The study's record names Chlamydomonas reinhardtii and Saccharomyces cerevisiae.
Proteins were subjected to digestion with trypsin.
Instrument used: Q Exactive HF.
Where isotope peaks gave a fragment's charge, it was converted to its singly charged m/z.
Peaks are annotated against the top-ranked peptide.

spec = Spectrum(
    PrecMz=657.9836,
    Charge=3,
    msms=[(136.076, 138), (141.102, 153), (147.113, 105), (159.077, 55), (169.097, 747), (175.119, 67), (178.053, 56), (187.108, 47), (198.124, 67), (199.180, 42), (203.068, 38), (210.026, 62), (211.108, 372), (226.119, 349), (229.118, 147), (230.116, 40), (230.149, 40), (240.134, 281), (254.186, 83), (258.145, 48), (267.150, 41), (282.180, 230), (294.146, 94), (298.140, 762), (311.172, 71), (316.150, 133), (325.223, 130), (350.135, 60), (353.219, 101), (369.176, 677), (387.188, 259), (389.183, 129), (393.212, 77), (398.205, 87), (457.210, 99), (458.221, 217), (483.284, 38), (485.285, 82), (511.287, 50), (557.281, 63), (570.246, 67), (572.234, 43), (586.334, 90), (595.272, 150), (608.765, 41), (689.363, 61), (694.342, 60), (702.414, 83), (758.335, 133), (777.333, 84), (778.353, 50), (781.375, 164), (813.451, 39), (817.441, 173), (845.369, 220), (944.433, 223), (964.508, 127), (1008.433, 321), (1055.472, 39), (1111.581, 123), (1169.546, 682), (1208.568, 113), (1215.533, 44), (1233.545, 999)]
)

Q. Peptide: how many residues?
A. Residues: 18.

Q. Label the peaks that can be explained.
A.
imm Y	136.08
internal AP-28	141.10
y1	147.11
internal SA	159.08
internal AP	169.10
internal VS	187.11
internal PQ-28	198.12
internal SD	203.07
b2-18	211.11
internal PQ	226.12
b2	229.12
y2-64	230.15
internal AAP	240.13
internal VSA	258.15
internal PAI	282.18
y2	294.15
b3-18	298.14
internal AAPA	311.17
b3	316.15
internal APAI	353.22
b4-18	369.18
b4	387.19
internal PQY	389.18
y3-64	393.21
y3	457.21
b5	458.22
y4	572.23
y5-64	595.27
y10-17^2	608.77
y6-64	694.34
y6	758.34
y7-64	781.38
y7	845.37
y8-64	944.43
b10	964.51
y8	1008.43
y10-64	1169.55
y10-18	1215.53
y10	1233.55

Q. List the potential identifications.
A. [+42.0106]-SVSAAPAIPQYSVSDYM[+15.9949]K
Certainty: 0.99

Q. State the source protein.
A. Mitochondrial phosphate carrier protein (MIR1, P23641, Saccharomyces cerevisiae), residues 2 to 19.

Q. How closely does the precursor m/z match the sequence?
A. Error -0.3 ppm vs. calculated m/z 657.9838.

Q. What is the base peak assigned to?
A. The m/z 1233.545 peak is y10, meaning the last 10 residues (PQYSVSDYMK), charge 1+.